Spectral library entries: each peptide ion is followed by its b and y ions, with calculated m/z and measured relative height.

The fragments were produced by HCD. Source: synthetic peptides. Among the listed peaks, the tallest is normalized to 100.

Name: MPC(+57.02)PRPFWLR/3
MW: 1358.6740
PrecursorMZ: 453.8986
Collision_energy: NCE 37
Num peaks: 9
175.119 87 y1
288.203 6 y2
437.756 5 y6++
474.282 9 y3
486.282 92 y7++
566.298 74 y8++
614.824 100 y9++
621.351 5 y4
718.404 64 y5

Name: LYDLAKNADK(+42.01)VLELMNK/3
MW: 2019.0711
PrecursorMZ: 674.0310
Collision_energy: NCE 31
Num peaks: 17
147.113 37 y1
261.156 55 y2
277.155 39 b2
392.182 62 b3
505.280 40 y4
587.809 13 b10++
634.323 50 y5
722.895 16 y12++
747.407 92 y6
758.406 40 b13++
814.956 21 y14++
846.475 40 y7
872.469 100 y15++
954.001 53 y16++
1004.505 35 b9
1131.608 17 y9
1174.610 17 b10

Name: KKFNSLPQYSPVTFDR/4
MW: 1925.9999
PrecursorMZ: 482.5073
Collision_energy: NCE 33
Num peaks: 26
129.102 13 b2++
175.119 39 y1
219.111 2 y3++
257.197 2 b2
269.635 4 y4++
290.146 8 y2
359.716 7 b6++
367.695 28 y6++
398.549 4 b10+++
408.242 9 b7++
411.211 3 y7++
437.214 24 y3
472.272 47 b8++
518.309 1 b4
538.262 100 y4
553.803 15 b9++
597.319 10 b10++
605.341 4 b5
637.330 26 y5
645.846 3 b11++
718.425 18 b6
734.383 89 y6
815.477 2 b7
821.415 7 y7
943.536 6 b8
984.479 4 y8

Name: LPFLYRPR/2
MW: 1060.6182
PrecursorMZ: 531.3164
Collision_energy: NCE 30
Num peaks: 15
175.119 5 y1
211.144 8 b2
272.172 8 y2
352.714 2 y5++
358.213 8 b3
426.248 11 y6++
428.273 2 y3
471.297 2 b4
474.774 100 y7++
591.336 8 y4
704.420 6 y5
790.461 3 b6
851.489 11 y6
887.514 1 b7
948.541 4 y7

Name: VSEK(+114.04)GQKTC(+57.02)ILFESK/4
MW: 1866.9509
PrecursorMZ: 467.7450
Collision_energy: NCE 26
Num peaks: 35
147.113 7 y1
187.108 8 b2
234.145 29 y2
255.632 5 y4++
279.648 2 b4++
312.174 4 y5++
316.150 1 b3
363.187 13 y3
372.188 2 b6++
378.185 2 b9+++
436.235 2 b7++
448.731 1 y7++
486.759 4 b8++
499.255 2 y8++
510.256 100 y4
518.277 5 y12+++
545.612 1 b13+++
561.291 4 y13+++
563.302 5 y9++
566.774 52 b9++
590.301 24 y14+++
615.310 4 b5
623.340 75 y5
627.332 1 y10++
655.842 14 y11++
679.858 5 b11++
736.424 3 y6
743.368 5 b6
776.911 3 y12++
841.433 2 y13++
871.463 4 b7
896.455 2 y7
972.511 1 b8
997.502 2 y8
1132.542 1 b9